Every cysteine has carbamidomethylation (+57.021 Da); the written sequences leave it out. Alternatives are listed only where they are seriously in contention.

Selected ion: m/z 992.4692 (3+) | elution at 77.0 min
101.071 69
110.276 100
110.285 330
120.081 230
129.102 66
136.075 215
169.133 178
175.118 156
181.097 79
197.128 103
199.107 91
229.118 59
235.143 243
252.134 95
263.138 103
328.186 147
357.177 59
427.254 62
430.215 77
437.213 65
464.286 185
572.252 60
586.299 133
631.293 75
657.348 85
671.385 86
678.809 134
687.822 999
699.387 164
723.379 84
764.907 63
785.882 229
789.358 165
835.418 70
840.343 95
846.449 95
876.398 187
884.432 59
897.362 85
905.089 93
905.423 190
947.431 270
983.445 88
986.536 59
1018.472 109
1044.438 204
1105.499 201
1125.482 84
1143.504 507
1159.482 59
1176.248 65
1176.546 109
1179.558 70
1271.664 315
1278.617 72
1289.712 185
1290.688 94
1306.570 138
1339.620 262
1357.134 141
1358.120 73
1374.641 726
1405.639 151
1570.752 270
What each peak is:
m/z 175.118: y1
m/z 631.293: y5
m/z 789.358: y7
m/z 876.398: y8
m/z 947.431: y9
m/z 1018.472: y10
m/z 1105.499: y11
m/z 1176.546: y12
m/z 1374.641: y14
m/z 687.822: y14^2+
m/z 1570.752: y16
m/z 785.882: y16^2+
m/z 835.418: y17^2+
m/z 1357.134: y30^2+
m/z 905.089: y30^3+
m/z 263.138: b2
m/z 1306.570: b15
m/z 1405.639: b16
m/z 678.809: y14-H2O^2+
m/z 235.143: a2
m/z 169.133: internal VP-CO
m/z 181.097: internal PT-H2O
m/z 197.128: internal VP
m/z 199.107: internal PT
m/z 357.177: internal PTAS
m/z 437.213: internal PGGGPA
m/z 120.081: imm. F
m/z 136.075: imm. Y
m/z 905.423: y30^3+ isotope
Peptide matches:
#1 VYPGGGPASGSGDGFVPVPTASAASGTGFHDR	0.90
Modified residues: none; Monoisotopic mass: 2974.3846 Da; Error: +0.4 ppm; Matched intensity: 57%; Bond coverage: 12 of 31; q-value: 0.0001; Neutral mass: 2974.386 Da

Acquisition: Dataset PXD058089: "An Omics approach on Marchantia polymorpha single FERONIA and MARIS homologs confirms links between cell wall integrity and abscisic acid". Organism: Marchantia polymorpha. Conditions of this sample: run type: fraction series; material: thallus with rhizoids; pooled conditions: Tak-1, Tak-2, Mpfer-1, Mpmri-1; extract: strong cation exchange fractionation; fraction: SCX fraction 7. Digestion: trypsin. Fragmentation by HCD; spectra measured on Q Exactive Plus.